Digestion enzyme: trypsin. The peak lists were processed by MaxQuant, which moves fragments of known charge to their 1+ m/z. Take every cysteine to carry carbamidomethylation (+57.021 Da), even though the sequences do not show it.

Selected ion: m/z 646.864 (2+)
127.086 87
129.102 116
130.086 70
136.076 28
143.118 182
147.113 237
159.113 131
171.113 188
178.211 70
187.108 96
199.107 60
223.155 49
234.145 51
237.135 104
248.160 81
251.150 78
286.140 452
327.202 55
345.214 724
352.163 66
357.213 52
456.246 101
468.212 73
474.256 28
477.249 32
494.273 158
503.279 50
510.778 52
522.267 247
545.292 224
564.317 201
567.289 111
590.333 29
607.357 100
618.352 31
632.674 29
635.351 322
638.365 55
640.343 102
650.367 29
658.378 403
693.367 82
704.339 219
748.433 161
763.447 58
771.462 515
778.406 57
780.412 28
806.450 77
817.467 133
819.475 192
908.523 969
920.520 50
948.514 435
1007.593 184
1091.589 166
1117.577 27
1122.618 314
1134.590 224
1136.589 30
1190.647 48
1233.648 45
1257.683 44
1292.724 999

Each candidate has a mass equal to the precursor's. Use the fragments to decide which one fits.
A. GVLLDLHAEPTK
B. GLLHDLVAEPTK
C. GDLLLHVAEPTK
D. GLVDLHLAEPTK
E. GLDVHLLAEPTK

(E)
Matched b and y ion counts: 9 for A, 11 for B, 11 for C, 14 for D and 18 for E.

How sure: almost certain, 99%
Peak annotations:
- y1-H2O, 129.102
- y1-NH3, 130.086
- a2, 143.118
- y1, 147.113
- b2, 171.113
- int PT, 199.107
- int HL-CO, 223.155
- int VH, 237.135
- y2, 248.160
- int HL, 251.150
- b3, 286.140
- y3-H2O, 327.202
- y3, 345.214
- int DVH, 352.163
- y4-H2O, 456.246
- y4, 474.256
- a5, 494.273
- b5, 522.267
- y5, 545.292
- a6, 607.357
- y11(2+), 618.352
- b6, 635.351
- y6, 658.378
- b7, 748.433
- y7, 771.462
- b8, 819.475
- y8, 908.523
- a9, 920.520
- b9, 948.514
- y9, 1007.593
- y10, 1122.618
- parent, 1292.724